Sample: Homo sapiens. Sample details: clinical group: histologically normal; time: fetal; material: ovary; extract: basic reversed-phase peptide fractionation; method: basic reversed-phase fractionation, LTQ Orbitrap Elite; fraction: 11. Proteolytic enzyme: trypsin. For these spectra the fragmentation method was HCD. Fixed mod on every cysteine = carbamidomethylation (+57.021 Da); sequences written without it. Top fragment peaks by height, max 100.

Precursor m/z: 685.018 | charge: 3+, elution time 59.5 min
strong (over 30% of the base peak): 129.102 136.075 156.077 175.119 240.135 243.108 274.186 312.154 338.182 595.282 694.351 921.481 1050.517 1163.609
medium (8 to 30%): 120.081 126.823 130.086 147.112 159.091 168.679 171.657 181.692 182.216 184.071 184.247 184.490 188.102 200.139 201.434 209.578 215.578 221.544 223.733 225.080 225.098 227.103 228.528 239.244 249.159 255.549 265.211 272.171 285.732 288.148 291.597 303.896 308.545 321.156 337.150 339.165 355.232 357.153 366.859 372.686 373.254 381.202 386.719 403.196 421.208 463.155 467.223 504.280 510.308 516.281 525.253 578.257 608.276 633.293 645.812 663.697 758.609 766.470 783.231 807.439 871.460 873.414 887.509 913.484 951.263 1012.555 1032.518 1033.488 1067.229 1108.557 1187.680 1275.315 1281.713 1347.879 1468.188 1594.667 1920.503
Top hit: EKYINNQLENLVQEYR (99%)
Mods: none
Molecular formula: C90H141N25O30
Calculated monoisotopic mass: 2052.0276 Da
Intensity explained: 46%
Backbone bonds with an ion: 10 of 15
Protein match: Intraflagellar transport protein 57 homolog (IFT57, Q9NWB7)
Protein's organism: Homo sapiens
Fragment assignments: immonium Y 136.075, y1+ 175.119, b2-H2O+ 240.135, NQ internal 243.108, y2-NH3+ 321.156, y2+ 338.182, y5-NH3++ 339.165, NNQ internal 357.153, b6-H2O++ 372.686, b3-H2O+ 403.196, b3+ 421.208, y3+ 467.223, b4-H2O+ 516.281, y4-NH3+ 578.257, y4+ 595.282, y5+ 694.351, y6+ 807.439, b7-NH3+ 873.414, y7+ 921.481, y8-H2O+ 1032.518, y8-NH3+ 1033.488, y8+ 1050.517, y9+ 1163.609